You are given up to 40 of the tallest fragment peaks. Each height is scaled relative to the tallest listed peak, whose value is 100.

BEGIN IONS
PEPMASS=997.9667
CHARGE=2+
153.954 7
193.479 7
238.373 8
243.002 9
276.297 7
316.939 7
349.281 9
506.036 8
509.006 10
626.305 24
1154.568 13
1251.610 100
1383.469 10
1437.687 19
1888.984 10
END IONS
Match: IDDDVWPPFYEQPFAR
Certainty: low
Neutral mass: 1993.919 Da
Peak assignments:
- 626.305: y10++
- 1154.568: y9
- 1251.610: y10
- 1437.687: y11

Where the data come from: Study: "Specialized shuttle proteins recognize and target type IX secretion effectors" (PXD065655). Species of origin: Flavobacterium johnsoniae. Experimental condition: strain: CJ1827 (streptomycin-resistant derivative of ATCC 17061); material: cell lysate; medium: Casitone Yeast Extract (CYE); extract: anti-GFP co-immunoprecipitation after DSSO cross-linking. The digest was prepared with trypsin. Spectrometer: Q Exactive Plus. The software merged each recognised isotope cluster into one peak at charge 1.